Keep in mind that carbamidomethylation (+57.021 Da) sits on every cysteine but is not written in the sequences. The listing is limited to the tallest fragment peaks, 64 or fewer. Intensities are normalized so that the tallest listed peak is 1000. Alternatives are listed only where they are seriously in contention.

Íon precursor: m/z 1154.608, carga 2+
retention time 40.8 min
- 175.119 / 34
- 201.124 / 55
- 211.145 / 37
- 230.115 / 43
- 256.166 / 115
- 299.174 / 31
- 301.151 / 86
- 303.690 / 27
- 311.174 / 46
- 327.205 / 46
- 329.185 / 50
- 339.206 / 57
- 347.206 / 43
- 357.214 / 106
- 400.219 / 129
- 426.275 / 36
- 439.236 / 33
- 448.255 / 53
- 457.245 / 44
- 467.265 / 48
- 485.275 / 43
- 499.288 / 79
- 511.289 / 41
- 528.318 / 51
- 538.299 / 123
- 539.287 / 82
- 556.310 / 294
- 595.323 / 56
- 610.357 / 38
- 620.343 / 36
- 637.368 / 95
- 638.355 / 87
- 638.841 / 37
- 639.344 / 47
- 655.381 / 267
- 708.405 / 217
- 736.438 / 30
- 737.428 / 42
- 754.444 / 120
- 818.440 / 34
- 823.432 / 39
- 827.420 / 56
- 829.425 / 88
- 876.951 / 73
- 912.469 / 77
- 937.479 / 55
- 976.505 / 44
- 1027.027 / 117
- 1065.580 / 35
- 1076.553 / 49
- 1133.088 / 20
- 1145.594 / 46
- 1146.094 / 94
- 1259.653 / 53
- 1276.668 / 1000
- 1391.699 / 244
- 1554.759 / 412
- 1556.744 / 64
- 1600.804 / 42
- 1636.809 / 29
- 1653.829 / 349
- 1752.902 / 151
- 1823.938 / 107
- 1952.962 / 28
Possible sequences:
#1 GVVTQAVVYDPNKNDLFTATR [near certain]
PTMs: none
Theoretical neutral mass: 2307.1859 Da
Explained intensity: 89%
Cleavages seen: 17 of 20
Observed mass: 2307.201 Da
Residues whose order the peaks leave open: G1-V2, P11-N12, A19-T20
Assigned peaks: {"175.12": "y1+", "201.12": "VT internal", "230.12": "TQ internal", "256.17": "b3+", "299.17": "QAV internal", "301.15": "TQA internal", "311.17": "VTQ-H2O internal", "329.19": "VTQ internal", "339.21": "b4-H2O+", "347.21": "y3+", "357.21": "b4+", "400.22": "VTQA internal", "448.26": "y4+", "467.27": "b5-H2O+", "485.28": "b5+", "528.32": "a6+", "538.30": "b6-H2O+", "539.29": "b6-NH3+", "556.31": "b6+", "595.32": "y5+", "637.37": "b7-H2O+", "638.36": "b7-NH3+", "638.84": "y11++", "639.34": "y11++ iso1", "655.38": "b7+", "708.41": "y6+", "736.44": "b8-H2O+", "737.43": "b8-NH3+", "754.44": "b8+", "823.43": "y7+", "827.42": "y14++", "876.95": "y15++", "912.47": "y16++", "937.48": "y8+", "976.51": "y17++", "1027.03": "y18++", "1065.58": "y9+", "1076.55": "y19++", "1145.59": "parent-H2O++", "1146.09": "parent-NH3++", "1259.65": "y11-NH3+", "1276.67": "y11+", "1391.70": "y12+", "1554.76": "y13+", "1600.80": "b15+", "1636.81": "y14-NH3+", "1653.83": "y14+", "1752.90": "y15+", "1823.94": "y16+"}

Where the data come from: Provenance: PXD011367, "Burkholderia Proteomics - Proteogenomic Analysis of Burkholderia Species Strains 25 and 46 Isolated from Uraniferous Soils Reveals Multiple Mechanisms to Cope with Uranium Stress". The sample was prepared from Burkholderia sp. H5.7(2011). Two Burkholderia strains isolated from uranium-contaminated soil were grown in microcosms with or without uranyl nitrate to study how they cope with uranium stress. Cell proteomes from treated and untreated cultures at day 1, the time of maximum uranium depletion, were compared by label-free shotgun proteomics alongside genome sequencing. The protein sample was treated with trypsin for digestion. Data acquired on Q Exactive.